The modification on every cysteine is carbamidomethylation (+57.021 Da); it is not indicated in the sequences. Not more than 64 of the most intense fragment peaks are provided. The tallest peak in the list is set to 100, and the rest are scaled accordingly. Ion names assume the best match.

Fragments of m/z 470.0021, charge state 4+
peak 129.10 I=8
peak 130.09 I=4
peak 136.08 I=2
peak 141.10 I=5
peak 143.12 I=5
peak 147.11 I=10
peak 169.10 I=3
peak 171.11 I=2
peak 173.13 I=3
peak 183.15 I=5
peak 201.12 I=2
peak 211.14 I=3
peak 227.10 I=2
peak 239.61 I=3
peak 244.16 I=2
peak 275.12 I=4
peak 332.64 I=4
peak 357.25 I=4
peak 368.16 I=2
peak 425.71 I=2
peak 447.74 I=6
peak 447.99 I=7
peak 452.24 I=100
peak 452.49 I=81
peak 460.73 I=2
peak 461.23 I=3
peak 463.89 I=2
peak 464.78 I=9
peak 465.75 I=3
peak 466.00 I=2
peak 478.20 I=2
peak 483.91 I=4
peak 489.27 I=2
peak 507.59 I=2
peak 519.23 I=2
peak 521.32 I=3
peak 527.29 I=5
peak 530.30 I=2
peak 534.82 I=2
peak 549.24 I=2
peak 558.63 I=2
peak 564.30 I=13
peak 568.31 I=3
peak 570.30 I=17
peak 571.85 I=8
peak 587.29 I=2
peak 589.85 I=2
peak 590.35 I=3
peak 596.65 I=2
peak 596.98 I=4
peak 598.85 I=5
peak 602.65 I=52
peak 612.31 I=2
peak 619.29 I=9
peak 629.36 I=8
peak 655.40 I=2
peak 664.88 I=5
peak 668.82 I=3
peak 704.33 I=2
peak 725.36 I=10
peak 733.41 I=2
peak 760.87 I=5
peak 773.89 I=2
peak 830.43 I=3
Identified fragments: 147.11 y1, 357.25 y3, 464.78 y9^2+, 521.32 y10^2+, 571.85 y11^2+, 629.36 y12^2+, 664.88 y13^2+, 733.41 y14^2+, 489.27 y14^3+, 527.29 y15^3+, 570.30 y16^3+, 602.65 y17^3+, 452.24 y17^4+, 169.10 b2, 549.24 b5, 275.12 b5^2+, 368.16 b7^2+, 668.82 b13^2+, 704.33 b14^2+, 760.87 b15^2+, 507.59 b15^3+, 129.10 y1-H2O, 130.09 y1-NH3, 141.10 a2, 465.75 precursor-NH3^4+, 452.49 y17^4+ isotope, 466.00 precursor-NH3^4+ isotope
Best candidate: APENHADTIGSSRAIPIK, 0.99
Modified residues: none
Monoisotopic mass: 1875.9803 Da
Mass error: -0.5 ppm
Precursor neutral mass: 1875.979 Da
Order not fixed by the main ion series: G10-R13, P16-I17

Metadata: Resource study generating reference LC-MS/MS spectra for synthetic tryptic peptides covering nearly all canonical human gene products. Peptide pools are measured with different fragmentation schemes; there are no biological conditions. Conditions of this sample: run type: standard. Ions fragmented via HCD. The peptides are synthetic standards.